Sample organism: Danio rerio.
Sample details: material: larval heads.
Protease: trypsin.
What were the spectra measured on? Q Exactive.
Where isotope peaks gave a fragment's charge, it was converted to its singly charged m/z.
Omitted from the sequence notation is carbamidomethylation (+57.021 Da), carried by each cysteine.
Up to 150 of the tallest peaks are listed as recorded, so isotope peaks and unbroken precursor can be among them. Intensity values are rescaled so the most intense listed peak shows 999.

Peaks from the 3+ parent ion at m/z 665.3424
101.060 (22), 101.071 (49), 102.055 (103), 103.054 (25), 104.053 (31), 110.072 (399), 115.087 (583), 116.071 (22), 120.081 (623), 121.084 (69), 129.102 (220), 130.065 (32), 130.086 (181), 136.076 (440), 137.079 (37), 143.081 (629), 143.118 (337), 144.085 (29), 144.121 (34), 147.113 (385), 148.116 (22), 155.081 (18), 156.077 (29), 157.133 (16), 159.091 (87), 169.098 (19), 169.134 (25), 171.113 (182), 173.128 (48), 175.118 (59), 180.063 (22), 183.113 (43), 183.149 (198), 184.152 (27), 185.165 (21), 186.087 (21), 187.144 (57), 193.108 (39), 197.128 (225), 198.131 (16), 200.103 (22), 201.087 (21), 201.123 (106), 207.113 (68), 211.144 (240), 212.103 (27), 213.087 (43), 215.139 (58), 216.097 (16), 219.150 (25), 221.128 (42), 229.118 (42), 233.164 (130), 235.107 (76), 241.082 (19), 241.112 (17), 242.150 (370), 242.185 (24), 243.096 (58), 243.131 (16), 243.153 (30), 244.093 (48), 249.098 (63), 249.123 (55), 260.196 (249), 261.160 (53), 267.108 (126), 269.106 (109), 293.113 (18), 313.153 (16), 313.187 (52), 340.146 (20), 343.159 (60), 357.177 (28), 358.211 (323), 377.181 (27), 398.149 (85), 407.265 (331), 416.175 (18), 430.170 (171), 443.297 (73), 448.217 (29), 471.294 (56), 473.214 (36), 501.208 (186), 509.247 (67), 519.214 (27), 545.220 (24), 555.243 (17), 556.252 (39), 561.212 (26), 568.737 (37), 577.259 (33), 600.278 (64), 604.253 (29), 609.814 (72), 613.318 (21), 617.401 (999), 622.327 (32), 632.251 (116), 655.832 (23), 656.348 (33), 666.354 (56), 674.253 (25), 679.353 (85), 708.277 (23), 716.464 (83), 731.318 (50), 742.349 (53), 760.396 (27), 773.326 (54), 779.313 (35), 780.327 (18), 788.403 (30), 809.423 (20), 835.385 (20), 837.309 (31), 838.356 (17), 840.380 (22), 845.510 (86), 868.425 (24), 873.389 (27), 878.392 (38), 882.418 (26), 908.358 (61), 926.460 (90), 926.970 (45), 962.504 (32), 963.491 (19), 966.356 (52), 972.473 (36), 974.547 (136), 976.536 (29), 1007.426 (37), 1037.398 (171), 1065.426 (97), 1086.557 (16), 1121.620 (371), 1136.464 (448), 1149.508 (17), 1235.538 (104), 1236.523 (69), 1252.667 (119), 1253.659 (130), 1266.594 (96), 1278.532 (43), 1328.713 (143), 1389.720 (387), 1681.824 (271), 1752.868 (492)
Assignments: 102.055 = imm E, 104.053 = imm M, 110.072 = imm H, 115.087 = a2, 120.081 = imm F, 121.084 = imm F iso1, 129.102 = y1-H2O, 130.086 = y1-NH3, 136.076 = imm Y, 137.079 = imm Y iso1, 143.081 = b2, 143.118 = internal-AV-CO, 144.085 = b2 iso1, 144.121 = internal-AV-CO iso1, 147.113 = y1, 148.116 = y1 iso1, 169.134 = internal-VP-CO, 171.113 = internal-AV, 183.149 = internal-PI-CO, 184.152 = internal-PI-CO iso1, 197.128 = internal-VP, 198.131 = internal-VP iso1, 201.123 = internal-EV-CO, 207.113 = internal-AY-CO, 211.144 = internal-PI, 229.118 = internal-EV, 233.164 = internal-IF-CO, 235.107 = internal-AY, 241.112 = internal-HM-CO, 242.150 = b3, 242.185 = y2-H2O, 249.098 = internal-EH-H2O, 260.196 = y2, 261.160 = internal-IF, 267.108 = internal-EH, 269.106 = internal-HM, 293.113 = internal-YE, 313.187 = b4, 358.211 = internal-PIF, 398.149 = internal-EHM, 407.265 = y3, 416.175 = internal-HMF, 430.170 = internal-YEH, 471.294 = internal-PIFI, 501.208 = internal-AYEH, 545.220 = internal-EHMF, 561.212 = internal-YEHM, 617.401 = y5, 716.464 = y6, 742.349 = b7, 845.510 = y7, 868.425 = y14-NH3++, 873.389 = b8, 926.460 = y15++, 926.970 = y15++ iso1, 974.547 = y8, 1121.620 = y9, 1149.508 = b10, 1252.667 = y10, 1278.532 = b11, 1389.720 = y11, 1681.824 = y13, 1752.868 = y14
Best hit: AAVAYEHMFEEVPIFIK, probability 99%
PTMs: none
Molecular formula: C95H140N20O25S
Calculated monoisotopic mass: 1993.0019 Da
Error: +1.7 ppm
Backbone bonds with an ion: 13 of 16
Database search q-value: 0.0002
Source protein: Eukaryotic translation initiation factor 3 subunit H-A (eif3ha, Q6AXJ2)
Measured neutral mass: 1993.005 Da
Residues whose order the peaks leave open: Y5-E6, P13-I14